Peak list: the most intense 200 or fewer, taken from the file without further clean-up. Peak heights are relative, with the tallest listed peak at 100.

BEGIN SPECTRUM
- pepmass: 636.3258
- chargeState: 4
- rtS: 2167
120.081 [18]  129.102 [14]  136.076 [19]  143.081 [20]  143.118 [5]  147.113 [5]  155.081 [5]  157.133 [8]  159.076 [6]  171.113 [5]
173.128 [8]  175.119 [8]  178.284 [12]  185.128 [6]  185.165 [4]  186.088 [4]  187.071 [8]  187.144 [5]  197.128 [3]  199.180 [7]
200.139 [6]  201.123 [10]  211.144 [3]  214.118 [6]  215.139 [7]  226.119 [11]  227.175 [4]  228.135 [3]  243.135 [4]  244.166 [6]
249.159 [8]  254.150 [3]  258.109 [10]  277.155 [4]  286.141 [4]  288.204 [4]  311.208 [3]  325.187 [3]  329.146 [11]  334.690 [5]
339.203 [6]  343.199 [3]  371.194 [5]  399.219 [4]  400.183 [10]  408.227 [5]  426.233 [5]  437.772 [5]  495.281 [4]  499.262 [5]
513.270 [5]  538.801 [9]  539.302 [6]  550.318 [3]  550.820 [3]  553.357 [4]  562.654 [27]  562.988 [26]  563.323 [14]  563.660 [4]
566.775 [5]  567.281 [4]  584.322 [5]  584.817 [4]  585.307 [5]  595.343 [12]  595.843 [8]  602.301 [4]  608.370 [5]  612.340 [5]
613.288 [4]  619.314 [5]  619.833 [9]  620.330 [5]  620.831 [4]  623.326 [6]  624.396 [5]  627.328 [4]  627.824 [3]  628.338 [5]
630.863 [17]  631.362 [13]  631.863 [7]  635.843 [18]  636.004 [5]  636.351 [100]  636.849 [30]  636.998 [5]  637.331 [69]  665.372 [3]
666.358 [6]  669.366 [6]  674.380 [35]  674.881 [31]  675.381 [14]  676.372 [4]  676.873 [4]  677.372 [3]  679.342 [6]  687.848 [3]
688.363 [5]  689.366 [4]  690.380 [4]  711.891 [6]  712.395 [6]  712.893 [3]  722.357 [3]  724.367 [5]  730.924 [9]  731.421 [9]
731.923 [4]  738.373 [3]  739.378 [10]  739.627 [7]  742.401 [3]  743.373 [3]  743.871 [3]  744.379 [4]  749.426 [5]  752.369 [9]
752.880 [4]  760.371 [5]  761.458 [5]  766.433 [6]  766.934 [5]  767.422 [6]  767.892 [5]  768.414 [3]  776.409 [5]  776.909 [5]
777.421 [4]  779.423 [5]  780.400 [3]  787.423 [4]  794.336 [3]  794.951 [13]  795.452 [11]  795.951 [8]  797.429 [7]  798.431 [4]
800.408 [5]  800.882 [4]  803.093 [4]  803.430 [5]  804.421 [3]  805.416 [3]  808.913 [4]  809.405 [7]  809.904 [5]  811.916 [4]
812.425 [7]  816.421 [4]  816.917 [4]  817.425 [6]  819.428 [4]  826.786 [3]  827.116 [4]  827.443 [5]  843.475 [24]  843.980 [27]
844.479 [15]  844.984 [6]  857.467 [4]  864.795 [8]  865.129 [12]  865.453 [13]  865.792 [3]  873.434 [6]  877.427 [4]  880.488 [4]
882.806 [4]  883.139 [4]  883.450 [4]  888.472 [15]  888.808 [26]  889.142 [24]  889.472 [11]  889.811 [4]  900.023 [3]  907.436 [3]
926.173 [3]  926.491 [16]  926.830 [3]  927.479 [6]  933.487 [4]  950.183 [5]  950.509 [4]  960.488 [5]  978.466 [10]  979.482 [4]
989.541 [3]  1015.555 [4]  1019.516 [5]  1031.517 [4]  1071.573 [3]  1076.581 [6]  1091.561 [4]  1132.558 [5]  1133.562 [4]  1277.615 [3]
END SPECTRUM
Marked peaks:
| m/z | ion |
|---|---|
| 147.113 | y1 +K |
| 613.288 | y5 |
| 760.371 | y6 +F |
| 873.434 | y7 +L |
| 960.488 | y8 +S |
| 1031.517 | y9 +A |
| 1132.558 | y10 +T |
| 566.775 | y10++ |
| 623.326 | y11++ +L |
| 687.848 | y12++ +E |
| 752.369 | y13++ +E |
| 808.913 | y14++ +L |
| 499.262 | b4 |
| 612.340 | b5 +L |
| 669.366 | b6 +G |
| 797.429 | b7 +Q |
| 399.219 | b7++ |
| 129.102 | y1-H2O |
| 679.342 | y12-NH3++ |
| 743.373 | y13-H2O++ |
| 800.408 | y14-NH3++ |
| 120.081 | b2-NH3++ |
| 779.423 | b7-H2O |
| 780.400 | b7-NH3 |
| 883.450 | b16-NH3++ |
| 567.281 | y10++ M+1 |
| 743.871 | y13-H2O++ M+1 |
| 744.379 | y13-H2O++ M+2 |
| 798.431 | b7 M+1 |
| 1133.562 | y10 M+1 |
Matches:
#1 VRDQLGQELEELTASLFEEAHK (0.90)
Molecular formula: C110H176N30O39
Monoisotopic mass: 2541.2711 Da
Error: +1.2 ppm
Explained intensity: 11%
Bond coverage: 15 of 21
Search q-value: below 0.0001
Protein: RAB3A interacting protein (Rab3ip, A0A1W2P7K6)
Location: 185-206

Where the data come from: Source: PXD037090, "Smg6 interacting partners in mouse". The biological material was derived from Mus musculus. Conditions of this sample: material: chromatoid body from testis; genotype: Smg6 germ-cell conditional knockout (Ngn3-Cre); extract: DDX4 immunoprecipitation (chromatoid body isolation). Enzyme used for proteolysis: trypsin. Instrument used: LTQ Orbitrap Elite. Fragmentation used: HCD.